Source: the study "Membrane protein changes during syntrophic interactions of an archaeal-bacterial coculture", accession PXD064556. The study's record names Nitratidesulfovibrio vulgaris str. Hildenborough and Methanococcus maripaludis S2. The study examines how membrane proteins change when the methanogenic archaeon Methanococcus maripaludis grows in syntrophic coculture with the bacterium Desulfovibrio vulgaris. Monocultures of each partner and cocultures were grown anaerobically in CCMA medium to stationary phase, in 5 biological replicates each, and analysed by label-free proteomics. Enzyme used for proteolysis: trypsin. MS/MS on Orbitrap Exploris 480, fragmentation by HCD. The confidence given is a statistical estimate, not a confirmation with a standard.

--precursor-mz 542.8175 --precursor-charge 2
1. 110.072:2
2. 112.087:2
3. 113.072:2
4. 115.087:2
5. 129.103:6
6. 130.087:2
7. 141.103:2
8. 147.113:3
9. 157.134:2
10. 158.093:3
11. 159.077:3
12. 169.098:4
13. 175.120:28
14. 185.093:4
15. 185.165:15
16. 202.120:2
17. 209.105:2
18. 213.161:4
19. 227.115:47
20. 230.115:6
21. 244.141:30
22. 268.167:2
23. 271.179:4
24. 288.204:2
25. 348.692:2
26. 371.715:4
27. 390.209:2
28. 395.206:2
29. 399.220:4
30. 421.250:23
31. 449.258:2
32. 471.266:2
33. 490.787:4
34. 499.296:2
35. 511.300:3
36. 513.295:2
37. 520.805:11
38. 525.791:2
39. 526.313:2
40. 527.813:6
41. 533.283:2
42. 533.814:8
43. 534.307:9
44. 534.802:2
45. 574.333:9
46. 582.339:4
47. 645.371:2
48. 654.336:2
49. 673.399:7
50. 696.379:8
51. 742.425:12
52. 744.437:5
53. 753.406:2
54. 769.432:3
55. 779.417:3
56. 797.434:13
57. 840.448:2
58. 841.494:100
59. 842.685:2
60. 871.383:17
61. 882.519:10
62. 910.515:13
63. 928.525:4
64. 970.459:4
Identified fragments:
- 112.09: imm(R-NH3)
- 141.10: internal-PA-CO
- 158.09: y1-NH3
- 169.10: internal-PA
- 175.12: y1
- 227.12: b2-NH3
- 244.14: b2
- 268.17: internal-PAV
- 271.18: y2-NH3
- 288.20: y2
- 348.69: b7²⁺
- 390.21: b8-H2O²⁺
- 395.21: b4-NH3
- 399.22: b8²⁺
- 421.25: y8²⁺
- 490.79: y9-NH3²⁺
- 499.30: y9²⁺
- 511.30: b5
- 533.81: parent-H2O²⁺
- 534.31: parent-NH3²⁺
- 574.33: y5
- 582.34: b6
- 673.40: y6
- 696.38: b7
- 744.44: y7
- 769.43: a8
- 779.42: b8-H2O
- 797.43: b8
- 841.49: y8
- 882.52: a9
- 910.52: b9
What it could be:
  SRPAVANTLR, high
Mods: none; Elemental formula: C45H81N17O14; Monoisotopic mass: 1083.6149 Da; Error: +5.1 ppm; Explained intensity: 73%; Bond coverage: 9 of 9; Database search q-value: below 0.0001; Protein match: ParB family protein (DVU_3360, Q725R4); Organism: Nitratidesulfovibrio vulgaris; Observed mass: 1083.620 Da